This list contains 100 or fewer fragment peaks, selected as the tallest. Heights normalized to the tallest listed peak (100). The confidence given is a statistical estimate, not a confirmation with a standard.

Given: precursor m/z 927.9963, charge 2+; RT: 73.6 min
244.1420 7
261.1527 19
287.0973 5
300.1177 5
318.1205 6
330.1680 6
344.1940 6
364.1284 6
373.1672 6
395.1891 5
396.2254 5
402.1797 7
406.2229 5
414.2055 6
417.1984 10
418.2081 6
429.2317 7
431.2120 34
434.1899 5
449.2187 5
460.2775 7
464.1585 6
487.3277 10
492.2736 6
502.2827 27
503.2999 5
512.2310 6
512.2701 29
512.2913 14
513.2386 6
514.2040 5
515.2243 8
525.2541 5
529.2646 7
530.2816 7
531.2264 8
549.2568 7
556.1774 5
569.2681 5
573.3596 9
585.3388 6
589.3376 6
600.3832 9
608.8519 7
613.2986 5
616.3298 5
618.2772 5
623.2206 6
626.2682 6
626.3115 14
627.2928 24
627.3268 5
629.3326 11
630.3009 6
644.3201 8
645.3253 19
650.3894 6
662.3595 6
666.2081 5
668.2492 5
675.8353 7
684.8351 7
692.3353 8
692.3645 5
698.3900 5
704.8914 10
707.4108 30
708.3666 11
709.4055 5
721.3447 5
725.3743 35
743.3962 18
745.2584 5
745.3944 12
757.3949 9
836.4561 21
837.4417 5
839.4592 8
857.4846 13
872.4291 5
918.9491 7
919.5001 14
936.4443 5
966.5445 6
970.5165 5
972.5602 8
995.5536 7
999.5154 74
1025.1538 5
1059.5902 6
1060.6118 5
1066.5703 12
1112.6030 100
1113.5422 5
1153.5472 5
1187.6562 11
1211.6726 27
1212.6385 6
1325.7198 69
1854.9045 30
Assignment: ITDTVNVIYEGYLINK 0.85; ITDTVNVLYEGYLLNK 0.15
Molecular formula: C85H135N19O27
Error: +0.3 ppm
Intensity explained: 50%
Stretches of unproven order: I1-D3, N15-K16
Ion assignments (top candidate): 261.1527 -> y2 | 487.3277 -> y4 | 650.3894 -> y5 | 707.4108 -> y6 | 836.4561 -> y7 | 999.5154 -> y8 | 1112.6030 -> y9 | 1211.6726 -> y10 | 1325.7198 -> y11 | 330.1680 -> b3 | 431.2120 -> b4 | 530.2816 -> b5 | 644.3201 -> b6 | 743.3962 -> b7 | 512.2701 -> b5-H2O | 626.3115 -> b6-H2O | 627.2928 -> b6-NH3 | 725.3743 -> b7-H2O | 839.4592 -> b8-NH3 | 616.3298 -> a6 | 919.5001 -> prec-NH3++ | 417.1984 -> int(TDTV)

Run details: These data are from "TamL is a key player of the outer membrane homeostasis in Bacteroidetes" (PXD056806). Origin (species): Flavobacterium johnsoniae. The sample: medium: CYE medium. The enzyme used for digestion was trypsin. Spectra were acquired on timsTOF Pro.